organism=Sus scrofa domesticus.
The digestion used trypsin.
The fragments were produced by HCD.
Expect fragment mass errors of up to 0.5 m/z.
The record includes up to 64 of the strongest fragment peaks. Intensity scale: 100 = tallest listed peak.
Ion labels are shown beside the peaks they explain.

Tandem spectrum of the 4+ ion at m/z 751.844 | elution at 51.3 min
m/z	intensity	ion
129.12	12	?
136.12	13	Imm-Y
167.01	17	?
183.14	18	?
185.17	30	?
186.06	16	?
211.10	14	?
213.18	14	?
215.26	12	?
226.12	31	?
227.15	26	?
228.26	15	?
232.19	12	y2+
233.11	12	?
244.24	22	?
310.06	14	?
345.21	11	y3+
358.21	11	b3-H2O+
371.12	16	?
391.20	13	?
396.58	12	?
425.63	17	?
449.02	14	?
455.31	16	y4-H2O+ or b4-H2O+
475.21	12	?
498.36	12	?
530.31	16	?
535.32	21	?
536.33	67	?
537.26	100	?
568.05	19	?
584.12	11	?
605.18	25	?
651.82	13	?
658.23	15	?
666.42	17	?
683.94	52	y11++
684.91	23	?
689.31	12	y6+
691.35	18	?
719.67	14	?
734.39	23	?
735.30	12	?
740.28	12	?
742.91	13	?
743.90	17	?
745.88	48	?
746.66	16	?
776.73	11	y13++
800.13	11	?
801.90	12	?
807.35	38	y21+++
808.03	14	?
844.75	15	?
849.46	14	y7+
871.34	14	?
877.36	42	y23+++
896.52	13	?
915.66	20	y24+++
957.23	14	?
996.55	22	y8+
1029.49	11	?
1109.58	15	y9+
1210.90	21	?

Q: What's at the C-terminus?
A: Arginine [R].

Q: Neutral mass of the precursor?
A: Result 3003.347 Da; calc: (m/z − 1.00728) × 4.

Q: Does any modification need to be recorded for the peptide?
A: Yes. Reportable: carbamidomethylation on C6, carbamidomethylation on C17 and carbamidomethylation on C20.

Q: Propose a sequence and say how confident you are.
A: EMDPIC(cam)GTNGKSYANPC(cam)IFC(cam)SEKLGR
Confidence: firm, 99%